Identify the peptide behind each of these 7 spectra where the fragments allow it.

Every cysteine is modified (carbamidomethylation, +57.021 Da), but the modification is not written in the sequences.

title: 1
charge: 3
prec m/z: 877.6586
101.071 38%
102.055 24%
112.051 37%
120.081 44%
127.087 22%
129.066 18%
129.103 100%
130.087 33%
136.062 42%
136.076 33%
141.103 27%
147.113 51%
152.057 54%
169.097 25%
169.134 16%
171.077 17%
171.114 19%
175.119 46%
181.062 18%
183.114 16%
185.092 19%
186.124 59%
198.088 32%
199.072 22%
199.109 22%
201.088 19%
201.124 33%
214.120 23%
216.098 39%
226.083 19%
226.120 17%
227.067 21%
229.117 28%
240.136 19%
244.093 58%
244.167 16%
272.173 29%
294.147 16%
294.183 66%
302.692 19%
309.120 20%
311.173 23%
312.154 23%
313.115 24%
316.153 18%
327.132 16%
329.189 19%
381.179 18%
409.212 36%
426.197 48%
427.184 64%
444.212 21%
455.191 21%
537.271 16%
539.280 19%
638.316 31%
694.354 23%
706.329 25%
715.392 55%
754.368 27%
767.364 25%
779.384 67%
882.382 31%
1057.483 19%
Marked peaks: y1 +K (147.113), y2 +F (294.183), y3 +D (409.212), y4 +Q (537.271), y5 +T (638.316), y6 +E (767.364), y7 +D (882.382), b2 +QS (216.098), b3 +I (329.189), b4 +D (444.212), y1-H2O (129.103), y1-NH3 (130.087), b2-H2O (198.088), b2-NH3 (199.072), b3-H2O (311.173), b3-NH3 (312.154), b4-H2O (426.197), b4-NH3 (427.184), b5-H2O (539.280), a1 (101.071), int(SID) (316.153), immonium E (102.055), immonium F (120.081)
Peptide candidates:
1) QSIDIQDQDDAS(ph)S(ph)GEDETQDFK - 90%
Precursor error: -1.6 ppm
Share of listed intensity explained: 42%
Cleavages seen: 10 of 21

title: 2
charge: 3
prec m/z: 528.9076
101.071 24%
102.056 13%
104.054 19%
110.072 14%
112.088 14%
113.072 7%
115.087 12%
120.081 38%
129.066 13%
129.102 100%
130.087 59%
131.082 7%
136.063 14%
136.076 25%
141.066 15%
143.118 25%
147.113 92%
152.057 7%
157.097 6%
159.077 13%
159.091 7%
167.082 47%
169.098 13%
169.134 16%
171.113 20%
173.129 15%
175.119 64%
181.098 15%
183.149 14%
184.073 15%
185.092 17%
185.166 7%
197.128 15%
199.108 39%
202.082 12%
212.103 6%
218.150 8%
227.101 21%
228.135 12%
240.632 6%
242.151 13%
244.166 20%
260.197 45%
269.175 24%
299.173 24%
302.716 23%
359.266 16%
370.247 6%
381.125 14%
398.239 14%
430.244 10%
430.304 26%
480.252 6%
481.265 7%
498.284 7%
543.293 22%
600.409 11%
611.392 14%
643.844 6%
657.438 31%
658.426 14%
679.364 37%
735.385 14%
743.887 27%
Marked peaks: no ion series assigned
Peptide candidates: not identified

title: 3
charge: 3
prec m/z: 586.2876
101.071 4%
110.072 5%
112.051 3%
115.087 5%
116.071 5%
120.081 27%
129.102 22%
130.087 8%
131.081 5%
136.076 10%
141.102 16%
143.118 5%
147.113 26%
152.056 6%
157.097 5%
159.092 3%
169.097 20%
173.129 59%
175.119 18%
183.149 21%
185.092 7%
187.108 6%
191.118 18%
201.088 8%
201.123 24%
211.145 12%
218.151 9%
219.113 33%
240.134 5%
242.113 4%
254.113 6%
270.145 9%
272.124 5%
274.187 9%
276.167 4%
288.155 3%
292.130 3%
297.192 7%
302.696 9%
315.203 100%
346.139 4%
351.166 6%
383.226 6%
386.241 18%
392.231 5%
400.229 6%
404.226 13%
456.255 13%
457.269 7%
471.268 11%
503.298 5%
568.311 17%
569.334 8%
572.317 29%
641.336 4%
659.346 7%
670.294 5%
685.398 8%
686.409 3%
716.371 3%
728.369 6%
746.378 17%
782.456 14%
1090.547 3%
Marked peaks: y1 +R (175.119), y2 +T (276.167), y3 +Q (404.226), y4 +V (503.298), y5 +S(ph) (670.294), b2 +SI (201.123), b3 +S (288.155), b6 +LAP (569.334), y5-H3PO4 (572.317), y6-H3PO4 (659.346), y7-H3PO4 (746.378), y11-H3PO4 (1090.547), b3-H2O (270.145), b4-H2O (383.226), a2 (173.129), int(PSS-H2O) (254.113), int(PSS) (272.124), immonium Q (101.071)
Peptide candidates:
1) SISLAPSSGLSSS(ph)VQTR - 95%
Precursor error: +0.3 ppm
Share of listed intensity explained: 29%
Cleavages seen: 8 of 16

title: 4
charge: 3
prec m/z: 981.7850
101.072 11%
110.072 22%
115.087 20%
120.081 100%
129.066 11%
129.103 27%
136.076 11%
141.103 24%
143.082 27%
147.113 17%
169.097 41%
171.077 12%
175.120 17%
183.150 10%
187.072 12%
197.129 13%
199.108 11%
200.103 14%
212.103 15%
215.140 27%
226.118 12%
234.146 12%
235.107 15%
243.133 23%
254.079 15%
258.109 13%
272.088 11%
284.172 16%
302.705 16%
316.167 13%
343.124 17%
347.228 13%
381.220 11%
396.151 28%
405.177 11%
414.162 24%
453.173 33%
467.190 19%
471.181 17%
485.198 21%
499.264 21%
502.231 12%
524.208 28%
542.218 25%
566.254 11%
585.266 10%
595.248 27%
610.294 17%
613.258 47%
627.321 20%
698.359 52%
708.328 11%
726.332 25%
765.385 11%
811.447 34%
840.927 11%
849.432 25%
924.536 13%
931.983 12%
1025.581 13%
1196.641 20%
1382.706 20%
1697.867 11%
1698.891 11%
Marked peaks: y1 +K (147.113), y2 +H (284.172), y4 +TN (499.264), y5 +Q (627.321), y6 +A (698.359), y7 +L (811.447), y8 +L (924.536), y9 +T (1025.581), y11 +GN (1196.641), y13 +GE (1382.706), y14++ +F (765.385), y16 +PA (1697.867), y16++ (849.432), b2 +AA (143.082), y1-H2O (129.103), y5-NH3 (610.294), y16-NH3++ (840.927), b3-H3PO4 (212.103), b5-H3PO4 (414.162), b6-H3PO4 (485.198), b7-H3PO4 (542.218), b8-H3PO4 (613.258), a2 (115.087), int(AG) (129.066), int(PA-CO) (141.103), int(PA) (169.097), int(DA) (187.072), int(TL-H2O) (197.129), int(TP) (199.108), int(AQ) (200.103), int(TL) (215.140), int(FS) (235.107), int(PAF) (316.167), int(AFGE) (405.177), int(PAFGE) (502.231), immonium Q (101.072), immonium H (110.072), immonium F (120.081), y16 13C (1698.891)
Peptide candidates:
1) AAS(ph)SDAGAIFSSTPAFGEGNTLLAQTNHK - 55%
2) AASS(ph)DAGAIFSSTPAFGEGNTLLAQTNHK - 30%
3) AASSDAGAIFSST(ph)PAFGEGNTLLAQTNHK - 5%
The fragments leave the site open.

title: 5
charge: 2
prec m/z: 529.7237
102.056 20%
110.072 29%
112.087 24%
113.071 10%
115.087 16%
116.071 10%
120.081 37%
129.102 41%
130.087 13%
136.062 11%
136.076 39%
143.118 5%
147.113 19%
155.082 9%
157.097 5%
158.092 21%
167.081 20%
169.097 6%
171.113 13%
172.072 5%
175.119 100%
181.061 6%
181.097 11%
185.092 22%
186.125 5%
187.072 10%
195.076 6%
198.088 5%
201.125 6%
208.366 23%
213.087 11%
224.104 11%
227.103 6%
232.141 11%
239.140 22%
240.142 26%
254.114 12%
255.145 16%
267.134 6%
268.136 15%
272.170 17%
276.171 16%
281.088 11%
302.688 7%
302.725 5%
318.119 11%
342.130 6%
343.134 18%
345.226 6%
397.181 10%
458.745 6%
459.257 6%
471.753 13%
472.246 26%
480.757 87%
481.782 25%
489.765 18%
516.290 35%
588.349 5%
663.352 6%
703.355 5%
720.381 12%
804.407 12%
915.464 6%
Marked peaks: y1 +R (175.119), y2 +G (232.141), y3 +L (345.226), y5 +GN (516.290), y6 +F (663.352), y7 +G (720.381), b2 +GN (172.072), y1-NH3 (158.092), y7-NH3 (703.355), immonium R-NH3 (112.087), immonium F (120.081)
Peptide candidates:
1) GNS(ph)GFGNLGR - 99%
Precursor error: -1.3 ppm
Share of listed intensity explained: 25%
Cleavages seen: 7 of 9

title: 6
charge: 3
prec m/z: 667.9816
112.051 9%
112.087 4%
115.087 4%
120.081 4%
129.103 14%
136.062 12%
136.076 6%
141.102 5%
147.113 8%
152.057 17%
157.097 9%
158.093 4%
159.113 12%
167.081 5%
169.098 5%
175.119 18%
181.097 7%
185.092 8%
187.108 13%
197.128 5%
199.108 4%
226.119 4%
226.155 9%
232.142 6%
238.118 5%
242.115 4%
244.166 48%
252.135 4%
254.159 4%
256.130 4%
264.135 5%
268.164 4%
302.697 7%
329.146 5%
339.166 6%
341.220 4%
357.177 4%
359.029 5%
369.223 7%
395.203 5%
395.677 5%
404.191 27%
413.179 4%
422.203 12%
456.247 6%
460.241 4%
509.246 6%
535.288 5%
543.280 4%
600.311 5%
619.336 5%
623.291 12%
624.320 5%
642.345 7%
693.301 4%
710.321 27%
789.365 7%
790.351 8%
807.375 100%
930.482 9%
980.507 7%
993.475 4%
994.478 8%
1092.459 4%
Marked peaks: y1 +R (175.119), y2 +G (232.142), y3 +Y (395.203), y4 +N (509.246), y5 +N (623.291), y6 +S (710.321), y7 +P (807.375), y7++ (404.191), y9 +SV (993.475), b2 +VS (187.108), y1-NH3 (158.093), y6-NH3 (693.301), y7-H2O (789.365), y7-NH3 (790.351), y7-NH3++ (395.677), b2-H2O (169.098), b3-H2O (256.130), b4-H2O (357.177), b7-H3PO4 (642.345), a2 (159.113), int(PS-CO) (157.097), int(PS-H2O) (167.081), int(PT-H2O) (181.097), int(PS) (185.092), int(VP) (197.128), int(PT) (199.108), int(PSNN) (413.179), int(PTASV) (456.247), immonium R-NH3 (112.087), immonium Y (136.076)
Peptide candidates:
1) VSSTALT(ph)PTASVPSNNYGR - 75%
2) VSS(ph)TALTPTASVPSNNYGR - 10%
3) VSSTALTPT(ph)ASVPSNNYGR - 10%
The fragments leave the site open.

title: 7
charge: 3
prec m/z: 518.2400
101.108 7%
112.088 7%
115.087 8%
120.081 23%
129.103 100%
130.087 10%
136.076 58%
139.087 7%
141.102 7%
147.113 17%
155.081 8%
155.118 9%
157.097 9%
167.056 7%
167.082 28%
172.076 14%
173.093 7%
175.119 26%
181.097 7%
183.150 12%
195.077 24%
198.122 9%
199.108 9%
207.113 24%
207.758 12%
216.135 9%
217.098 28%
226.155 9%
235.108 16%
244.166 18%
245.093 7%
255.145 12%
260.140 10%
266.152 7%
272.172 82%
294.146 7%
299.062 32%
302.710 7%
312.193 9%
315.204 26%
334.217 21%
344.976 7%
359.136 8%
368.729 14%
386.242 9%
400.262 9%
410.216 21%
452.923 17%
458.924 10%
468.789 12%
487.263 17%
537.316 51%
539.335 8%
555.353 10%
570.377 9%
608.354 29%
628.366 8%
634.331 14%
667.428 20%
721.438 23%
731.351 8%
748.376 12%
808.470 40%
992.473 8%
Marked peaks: no ion series assigned
Peptide candidates: no peptide assigned

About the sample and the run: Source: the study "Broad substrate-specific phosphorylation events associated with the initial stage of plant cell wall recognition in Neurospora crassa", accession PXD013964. The sample analysed here came from Neurospora crassa. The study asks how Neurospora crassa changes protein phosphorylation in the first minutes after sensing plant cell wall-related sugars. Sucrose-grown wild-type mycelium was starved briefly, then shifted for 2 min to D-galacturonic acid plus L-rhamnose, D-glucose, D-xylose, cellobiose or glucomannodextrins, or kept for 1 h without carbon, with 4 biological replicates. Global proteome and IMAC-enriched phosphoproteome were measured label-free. For these measurements the instrument was Q Exactive.